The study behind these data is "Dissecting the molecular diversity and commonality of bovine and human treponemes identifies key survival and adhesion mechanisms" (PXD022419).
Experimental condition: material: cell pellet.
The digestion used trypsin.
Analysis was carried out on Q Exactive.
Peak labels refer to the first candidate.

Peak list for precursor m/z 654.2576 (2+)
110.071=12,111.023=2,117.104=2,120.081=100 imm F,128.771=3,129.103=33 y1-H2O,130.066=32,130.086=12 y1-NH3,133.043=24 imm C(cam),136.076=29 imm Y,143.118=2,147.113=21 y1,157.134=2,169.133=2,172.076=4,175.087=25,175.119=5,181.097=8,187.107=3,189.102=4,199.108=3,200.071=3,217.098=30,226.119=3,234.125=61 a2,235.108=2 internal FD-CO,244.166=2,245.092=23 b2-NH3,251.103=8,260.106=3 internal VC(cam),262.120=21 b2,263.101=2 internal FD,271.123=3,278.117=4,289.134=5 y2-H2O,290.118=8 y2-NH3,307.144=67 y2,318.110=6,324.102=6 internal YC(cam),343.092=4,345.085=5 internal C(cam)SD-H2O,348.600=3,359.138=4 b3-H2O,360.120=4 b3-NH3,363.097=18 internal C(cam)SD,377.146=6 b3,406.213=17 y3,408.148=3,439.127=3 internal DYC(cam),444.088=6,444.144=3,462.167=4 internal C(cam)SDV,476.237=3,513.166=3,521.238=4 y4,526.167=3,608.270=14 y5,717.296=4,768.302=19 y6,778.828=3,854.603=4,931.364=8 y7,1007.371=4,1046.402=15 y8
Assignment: NFDYC(cam)SDVC(cam)K, probability 99%
Modifications: carbamidomethylation on C5 and carbamidomethylation on C9
Formula: C54H78N14O20S2
Monoisotopic mass: 1306.4958 Da
Precursor mass error: +3.7 ppm
Matched intensity: 72%
Cleavages seen: 8 of 9
Protein match: Phosphoenolpyruvate synthase (HMPREF9195_01206, A0AA87NR05)
Measured neutral mass: 1306.501 Da
Order taken from the database: N1-F2